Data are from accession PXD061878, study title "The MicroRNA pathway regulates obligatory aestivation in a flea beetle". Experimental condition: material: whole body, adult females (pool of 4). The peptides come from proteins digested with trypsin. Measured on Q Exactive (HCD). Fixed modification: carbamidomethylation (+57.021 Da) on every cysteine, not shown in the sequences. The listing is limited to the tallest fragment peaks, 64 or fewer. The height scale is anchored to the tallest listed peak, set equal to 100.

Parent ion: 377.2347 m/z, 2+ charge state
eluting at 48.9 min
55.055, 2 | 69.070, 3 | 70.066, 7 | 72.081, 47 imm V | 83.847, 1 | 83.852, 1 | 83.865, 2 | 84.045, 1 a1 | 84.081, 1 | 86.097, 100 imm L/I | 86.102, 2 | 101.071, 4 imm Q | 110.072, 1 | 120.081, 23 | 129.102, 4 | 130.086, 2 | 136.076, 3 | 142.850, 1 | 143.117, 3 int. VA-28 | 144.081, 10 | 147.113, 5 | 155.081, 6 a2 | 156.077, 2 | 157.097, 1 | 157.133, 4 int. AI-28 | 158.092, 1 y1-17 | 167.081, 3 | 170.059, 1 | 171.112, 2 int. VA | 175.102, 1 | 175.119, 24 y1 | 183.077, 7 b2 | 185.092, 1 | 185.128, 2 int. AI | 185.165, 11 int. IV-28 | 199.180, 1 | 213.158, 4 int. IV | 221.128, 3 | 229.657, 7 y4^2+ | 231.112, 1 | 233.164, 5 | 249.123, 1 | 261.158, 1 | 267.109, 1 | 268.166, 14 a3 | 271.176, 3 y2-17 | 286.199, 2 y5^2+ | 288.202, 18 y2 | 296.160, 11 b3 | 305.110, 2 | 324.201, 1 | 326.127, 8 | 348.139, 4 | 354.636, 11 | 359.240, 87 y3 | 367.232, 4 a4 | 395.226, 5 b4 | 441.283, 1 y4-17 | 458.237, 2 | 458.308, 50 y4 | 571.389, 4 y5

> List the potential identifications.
{"[-17.0265]-QAIVALR": "firm"}

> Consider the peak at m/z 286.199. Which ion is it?
m/z 286.199 is due to y5^2+, that is, the last 5 residues (IVALR), charge 2+.

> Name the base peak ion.
m/z 86.097 represents imm L/I, namely the immonium ion of leucine or isoleucine.

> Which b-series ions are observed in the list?
b2, b3 and b4.